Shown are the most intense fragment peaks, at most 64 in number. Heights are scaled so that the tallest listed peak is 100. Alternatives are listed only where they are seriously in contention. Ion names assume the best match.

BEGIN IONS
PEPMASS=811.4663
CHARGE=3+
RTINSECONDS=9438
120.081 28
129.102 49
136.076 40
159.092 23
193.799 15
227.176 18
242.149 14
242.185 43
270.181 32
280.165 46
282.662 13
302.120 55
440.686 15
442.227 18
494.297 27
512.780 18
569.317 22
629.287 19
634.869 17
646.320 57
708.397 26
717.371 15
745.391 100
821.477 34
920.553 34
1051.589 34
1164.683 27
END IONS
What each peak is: [(494.297, "y4"), (708.397, "y6 +VD"), (821.477, "y7 +L"), (920.553, "y8 +V"), (1051.589, "y9 +M"), (1164.683, "y10 +I"), (270.181, "b2 +(cam)-VI"), (442.227, "b4 +GD"), (646.320, "b6 +FG"), (745.391, "b7 +V"), (129.102, "a1"), (242.185, "a2"), (227.176, "int(IL)"), (120.081, "imm(F)")]
Hits:
#1 (cam)-VIGDFGVPISILIMVLVDSFIK - 0.35
Measured neutral mass: 2431.377 Da

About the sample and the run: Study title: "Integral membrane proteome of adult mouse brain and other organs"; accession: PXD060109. Species sampled: Mus musculus. Sample details: genotype: wild type; material: lung; extract: integral membrane fraction (carbonate-extracted); time: adult. Protease for the digest: trypsin.